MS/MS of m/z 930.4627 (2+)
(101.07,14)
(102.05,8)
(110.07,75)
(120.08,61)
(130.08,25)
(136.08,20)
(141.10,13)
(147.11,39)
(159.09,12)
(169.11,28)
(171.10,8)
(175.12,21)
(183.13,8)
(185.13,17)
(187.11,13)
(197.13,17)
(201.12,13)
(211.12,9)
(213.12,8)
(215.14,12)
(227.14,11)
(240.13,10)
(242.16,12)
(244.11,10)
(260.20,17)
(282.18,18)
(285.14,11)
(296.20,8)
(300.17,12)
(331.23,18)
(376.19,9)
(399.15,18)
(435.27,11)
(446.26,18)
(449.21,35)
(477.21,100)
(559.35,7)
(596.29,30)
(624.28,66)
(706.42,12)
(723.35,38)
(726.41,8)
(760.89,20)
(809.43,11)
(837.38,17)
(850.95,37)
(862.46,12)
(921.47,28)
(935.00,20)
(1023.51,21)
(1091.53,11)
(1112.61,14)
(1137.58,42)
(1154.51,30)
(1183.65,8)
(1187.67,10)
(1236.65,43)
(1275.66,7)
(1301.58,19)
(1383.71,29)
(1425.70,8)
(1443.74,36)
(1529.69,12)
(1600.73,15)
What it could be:
- LN(-17.03)EHFVNTTDFLDAIK, probability 0.70
Precursor neutral mass: 1858.911 Da
Annotation: b4 477.21; imm H 110.07; b5 624.28; imm F 120.08; y11 1236.65; y10 1137.58; y1 147.11; b6 723.35; a4 449.21; a5 596.29; b10 1154.51; y12 1383.71; parent-H2O^2 921.47; y1-NH3 130.08; y13^2 760.89; b11 1301.58; y4 446.26; y3 331.23; y2 260.20; b7 837.38; int. AI 185.13; b14 1600.73; y6 706.42; b13 1529.69; int. HF 285.14; int. DFL 376.19; imm E 102.05; y5 559.35

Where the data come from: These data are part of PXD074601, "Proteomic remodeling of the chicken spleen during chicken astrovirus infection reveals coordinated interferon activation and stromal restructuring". Organism(s): Gallus gallus. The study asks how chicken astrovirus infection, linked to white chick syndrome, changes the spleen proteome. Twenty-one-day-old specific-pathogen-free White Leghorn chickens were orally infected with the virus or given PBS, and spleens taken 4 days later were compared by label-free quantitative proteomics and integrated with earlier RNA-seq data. Conditions of this sample: strain: specific-pathogen-free White Leghorn; material: spleen; time: 4 days post-infection. Protein digestion was performed with trypsin. Source instrument: Q Exactive.